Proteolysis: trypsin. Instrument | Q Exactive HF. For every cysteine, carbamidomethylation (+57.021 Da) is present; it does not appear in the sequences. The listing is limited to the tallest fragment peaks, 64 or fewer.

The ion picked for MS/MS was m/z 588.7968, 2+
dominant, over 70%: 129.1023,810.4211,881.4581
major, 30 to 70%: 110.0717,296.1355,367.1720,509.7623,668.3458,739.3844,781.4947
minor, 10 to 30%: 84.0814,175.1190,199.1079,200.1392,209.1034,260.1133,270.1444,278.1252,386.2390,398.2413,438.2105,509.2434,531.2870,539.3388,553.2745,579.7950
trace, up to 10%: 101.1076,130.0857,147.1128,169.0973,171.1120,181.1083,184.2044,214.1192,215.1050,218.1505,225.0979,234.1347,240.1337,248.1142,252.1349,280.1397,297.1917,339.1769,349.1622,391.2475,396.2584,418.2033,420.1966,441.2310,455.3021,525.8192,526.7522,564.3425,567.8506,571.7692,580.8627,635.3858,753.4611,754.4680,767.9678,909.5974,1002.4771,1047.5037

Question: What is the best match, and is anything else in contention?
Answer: ASHAAAHLNER
Reliability: 99%

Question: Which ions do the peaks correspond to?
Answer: 175.1190 y1, 418.2033 y3, 531.2870 y4, 668.3458 y5, 739.3844 y6, 810.4211 y7, 881.4581 y8, 441.2310 y8^2, 509.7623 y9^2, 553.2745 y10^2, 296.1355 b3, 367.1720 b4, 438.2105 b5, 509.2434 b6, 1002.4771 b10, 278.1252 b3-H2O, 349.1622 b4-H2O, 420.1966 b5-H2O, 339.1769 a4, 579.7950 precursor-H2O^2, 181.1083 int(HA-CO), 209.1034 int(HA), 214.1192 int(AAA), 225.0979 int(SH), 280.1397 int(HAA), 110.0717 immonium H

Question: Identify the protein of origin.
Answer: Cuticle protein 18.7-like (100119528, A0A7M7G2G3), residues 128 to 138.

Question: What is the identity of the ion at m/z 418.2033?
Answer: m/z 418.2033 is identified as y3, representing the last 3 residues (NER), charge 1+.